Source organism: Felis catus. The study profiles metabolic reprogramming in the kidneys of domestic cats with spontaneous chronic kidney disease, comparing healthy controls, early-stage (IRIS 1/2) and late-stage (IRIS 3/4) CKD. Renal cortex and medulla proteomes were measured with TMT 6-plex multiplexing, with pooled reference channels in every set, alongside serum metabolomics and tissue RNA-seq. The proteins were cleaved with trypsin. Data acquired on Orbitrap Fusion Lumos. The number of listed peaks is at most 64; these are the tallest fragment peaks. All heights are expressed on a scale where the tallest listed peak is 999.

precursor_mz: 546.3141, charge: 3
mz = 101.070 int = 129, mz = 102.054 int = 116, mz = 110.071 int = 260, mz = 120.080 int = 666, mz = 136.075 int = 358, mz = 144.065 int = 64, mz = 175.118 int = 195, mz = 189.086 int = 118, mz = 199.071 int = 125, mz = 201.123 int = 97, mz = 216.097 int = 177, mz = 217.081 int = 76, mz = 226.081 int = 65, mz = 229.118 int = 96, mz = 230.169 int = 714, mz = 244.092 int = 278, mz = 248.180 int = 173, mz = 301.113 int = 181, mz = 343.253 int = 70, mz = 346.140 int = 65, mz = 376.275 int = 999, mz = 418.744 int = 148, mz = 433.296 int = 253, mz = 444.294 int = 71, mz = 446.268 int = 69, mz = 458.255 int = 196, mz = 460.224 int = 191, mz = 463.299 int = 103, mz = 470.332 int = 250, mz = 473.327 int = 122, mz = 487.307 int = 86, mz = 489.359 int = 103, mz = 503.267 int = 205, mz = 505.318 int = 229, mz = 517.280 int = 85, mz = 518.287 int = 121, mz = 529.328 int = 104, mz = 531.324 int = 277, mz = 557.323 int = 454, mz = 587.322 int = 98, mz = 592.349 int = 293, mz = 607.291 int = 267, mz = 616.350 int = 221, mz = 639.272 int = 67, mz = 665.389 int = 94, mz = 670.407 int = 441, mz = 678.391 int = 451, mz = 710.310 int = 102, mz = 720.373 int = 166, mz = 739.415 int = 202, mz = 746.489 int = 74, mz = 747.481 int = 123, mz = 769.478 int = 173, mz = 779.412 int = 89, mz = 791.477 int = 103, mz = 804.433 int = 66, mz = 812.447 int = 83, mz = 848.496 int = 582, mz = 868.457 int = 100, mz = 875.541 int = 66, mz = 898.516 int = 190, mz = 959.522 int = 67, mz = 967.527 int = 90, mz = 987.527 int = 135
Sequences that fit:
- (tmt)-NNVIVEFSEK(tmt) | almost certain, 99%
Molecular formula: C68[13C]8H123N15[15N]2O22 | Monoisotopic mass: 1635.9238 Da | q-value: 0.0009 | Protein: SGT1 homolog, MIS12 kinetochore complex assembly cochaperone (SUGT1, A0ABI7YR46) | Protein's organism: Felis catus | Neutral mass: 1635.920 Da | Stretches of unproven order: N1-N2
Assignments:
102.054 Imm-E
120.080 Imm-F
230.169 intact tag
376.275 y1
458.255 b2
487.307 y2-H2O
505.318 y2
529.328 a3
557.323 b3
592.349 y3
670.407 b4
739.415 y4
769.478 b5
868.457 y5
898.516 b6
967.527 y6